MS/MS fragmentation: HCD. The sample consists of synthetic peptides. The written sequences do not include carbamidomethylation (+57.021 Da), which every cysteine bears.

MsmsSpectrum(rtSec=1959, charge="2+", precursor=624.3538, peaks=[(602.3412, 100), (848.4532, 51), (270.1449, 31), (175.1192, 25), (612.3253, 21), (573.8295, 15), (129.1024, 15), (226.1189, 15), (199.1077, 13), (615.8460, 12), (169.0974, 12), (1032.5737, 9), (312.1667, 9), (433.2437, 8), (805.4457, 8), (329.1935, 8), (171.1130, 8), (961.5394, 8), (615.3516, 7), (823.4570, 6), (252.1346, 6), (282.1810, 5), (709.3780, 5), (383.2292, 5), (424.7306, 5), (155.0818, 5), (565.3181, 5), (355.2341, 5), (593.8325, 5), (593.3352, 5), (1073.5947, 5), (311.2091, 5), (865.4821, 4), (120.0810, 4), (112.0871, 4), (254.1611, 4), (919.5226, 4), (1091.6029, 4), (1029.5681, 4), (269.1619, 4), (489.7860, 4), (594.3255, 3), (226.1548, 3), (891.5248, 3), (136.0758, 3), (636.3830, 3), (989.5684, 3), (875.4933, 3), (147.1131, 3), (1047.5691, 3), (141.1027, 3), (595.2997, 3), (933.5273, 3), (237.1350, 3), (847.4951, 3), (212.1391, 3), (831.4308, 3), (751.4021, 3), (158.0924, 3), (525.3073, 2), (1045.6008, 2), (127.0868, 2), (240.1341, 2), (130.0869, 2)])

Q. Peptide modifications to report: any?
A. No, none.

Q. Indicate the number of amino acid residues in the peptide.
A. 11 residues in total.

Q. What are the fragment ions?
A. {"175.1192": "y1", "329.1935": "y3", "612.3253": "y5", "865.4821": "y7", "433.2437": "y7++", "489.7860": "y8++", "525.3073": "y9++", "573.8295": "y10++", "199.1077": "b2", "270.1449": "b3", "383.2292": "b4", "636.3830": "b6", "919.5226": "b8", "1073.5947": "b10", "158.0924": "y1-NH3", "312.1667": "y3-NH3", "595.2997": "y5-NH3", "751.4021": "y6-NH3", "848.4532": "y7-NH3", "424.7306": "y7-NH3++", "961.5394": "y8-NH3", "1032.5737": "y9-NH3", "565.3181": "y10-NH3++", "252.1346": "b3-H2O", "171.1130": "a2", "355.2341": "a4", "891.5248": "a8", "1045.6008": "a10", "615.3516": "parent-H2O++", "615.8460": "parent-NH3++", "127.0868": "int PG-CO", "141.1027": "int PA-CO", "155.0818": "int PG", "169.0974": "int PA", "254.1611": "int PR", "282.1810": "int PAL", "112.0871": "imm. R-NH3"}

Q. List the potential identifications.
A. TPALPRPWPGR [0.99]

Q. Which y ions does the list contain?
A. y1, y3, y5, y7, y8, y9 and y10.

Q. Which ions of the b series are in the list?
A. b2, b3, b4, b6, b8 and b10.